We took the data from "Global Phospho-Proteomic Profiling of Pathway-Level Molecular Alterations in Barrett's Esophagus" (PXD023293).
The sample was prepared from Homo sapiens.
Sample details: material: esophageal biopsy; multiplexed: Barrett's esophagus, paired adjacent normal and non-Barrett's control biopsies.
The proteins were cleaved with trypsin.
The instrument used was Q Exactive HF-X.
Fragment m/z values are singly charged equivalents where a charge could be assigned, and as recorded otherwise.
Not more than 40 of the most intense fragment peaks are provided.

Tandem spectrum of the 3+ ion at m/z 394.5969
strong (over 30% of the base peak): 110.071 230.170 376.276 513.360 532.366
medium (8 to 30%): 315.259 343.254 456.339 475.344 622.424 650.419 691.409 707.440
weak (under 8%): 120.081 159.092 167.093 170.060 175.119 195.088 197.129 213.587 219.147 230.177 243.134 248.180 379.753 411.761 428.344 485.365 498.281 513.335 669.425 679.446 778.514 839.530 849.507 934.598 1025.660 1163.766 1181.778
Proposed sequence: [TMT6plex]-LIGHGVK[TMT6plex] (0.99)
Modified residues: a TMT 6/10/11-plex tag on the N-terminus and a TMT 6/10/11-plex tag on K7 | Calculated monoisotopic mass: 1180.7698 Da | Error: -0.8 ppm | Explained intensity: 86% | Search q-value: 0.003 | Species: Homo sapiens | Precursor neutral mass: 1180.769 Da | Residues whose order the peaks leave open: none
Fragment annotation: y1 (376.276) | y2 (475.344) | y3 (532.366) | y4 (669.425) | y6 (839.530) | b1 (343.254) | b2 (456.339) | b3 (513.360) | b4 (650.419) | b5 (707.440) | a1 (315.259) | a2 (428.344) | a3 (485.365) | a4 (622.424) | a5 (679.446) | prec (1181.778) | GH-CO internal (167.093) | GH internal (195.088) | imm(H) (110.071) | intact tag (230.170)